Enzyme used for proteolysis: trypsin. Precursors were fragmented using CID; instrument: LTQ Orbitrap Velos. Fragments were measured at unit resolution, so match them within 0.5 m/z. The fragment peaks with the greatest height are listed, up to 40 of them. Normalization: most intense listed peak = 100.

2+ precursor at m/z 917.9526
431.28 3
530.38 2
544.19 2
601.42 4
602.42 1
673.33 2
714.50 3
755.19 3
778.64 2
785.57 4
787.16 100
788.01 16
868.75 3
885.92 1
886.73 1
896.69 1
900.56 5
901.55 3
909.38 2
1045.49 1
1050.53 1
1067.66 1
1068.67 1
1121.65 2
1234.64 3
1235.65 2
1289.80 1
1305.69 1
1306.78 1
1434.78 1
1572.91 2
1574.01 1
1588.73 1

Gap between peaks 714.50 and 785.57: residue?
A residue mass of 71.04, that of alanine (A), matches the observed gap of 71.07.

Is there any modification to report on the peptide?
Yes, it has oxidation on M8.

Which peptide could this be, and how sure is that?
{"VYPGEDEM(+15.99)IALAQGGLR": "99%"}

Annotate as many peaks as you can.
{"787.16": "y15^2", "601.42": "y6", "785.57": "y8", "714.50": "y7", "1234.64": "b11", "868.75": "y16^2", "530.38": "y5", "1121.65": "b10", "1235.65": "b11 iso1", "1305.69": "b12", "1306.78": "b12 iso1", "1050.53": "b9", "602.42": "y6 iso1"}

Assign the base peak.
m/z 787.16 = y15^2; the last 15 residues (PGEDEMIALAQGGLR), charge 2+.